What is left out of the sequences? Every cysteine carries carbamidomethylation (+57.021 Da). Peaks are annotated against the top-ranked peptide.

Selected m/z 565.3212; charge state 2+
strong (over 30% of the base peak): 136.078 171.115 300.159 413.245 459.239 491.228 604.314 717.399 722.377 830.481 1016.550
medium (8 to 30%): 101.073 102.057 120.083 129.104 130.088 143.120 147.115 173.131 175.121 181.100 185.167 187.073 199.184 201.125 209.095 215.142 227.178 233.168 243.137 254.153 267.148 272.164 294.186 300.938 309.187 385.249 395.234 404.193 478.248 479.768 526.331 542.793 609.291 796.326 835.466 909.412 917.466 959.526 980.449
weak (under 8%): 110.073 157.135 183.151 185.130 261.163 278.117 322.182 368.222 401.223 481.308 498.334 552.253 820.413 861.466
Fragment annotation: 175.121 y(1)+ | 404.193 y(3)+ | 491.228 y(4)+ | 604.314 y(5)+ | 717.399 y(6)+ | 830.481 y(7)+ | 959.526 y(8)+ | 1016.550 y(9)+ | 171.115 b(2)+ | 300.159 b(3)+ | 413.245 b(4)+ | 526.331 b(5)+ | 395.234 b(4)-H2O+ | 143.120 a(2)+ | 272.164 a(3)+ | 385.249 a(4)+ | 498.334 a(5)+ | 173.131 LS-CO internal | 187.073 GE internal | 199.184 LL-CO internal | 201.125 LS internal | 215.142 EL-CO internal | 227.178 LL internal | 243.137 EL internal | 102.057 E immonium
Plausible peptides:
#1 IGELLLSNDR (firm)
Molecular formula: C48H84N14O17; Calculated mass: 1128.6139 Da; Error: +12.3 ppm; Matched intensity: 58%; Taxon: Carnobacterium divergens; Precursor neutral mass: 1128.628 Da; Stretches of unproven order: N8-D9

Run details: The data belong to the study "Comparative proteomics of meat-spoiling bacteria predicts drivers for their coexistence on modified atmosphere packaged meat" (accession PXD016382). Sample conditions: material: bacterial cells; medium: meat simulation medium; time: exponential growth phase. The proteins underwent trypsin digestion. These are HCD spectra acquired on Q Exactive HF-X.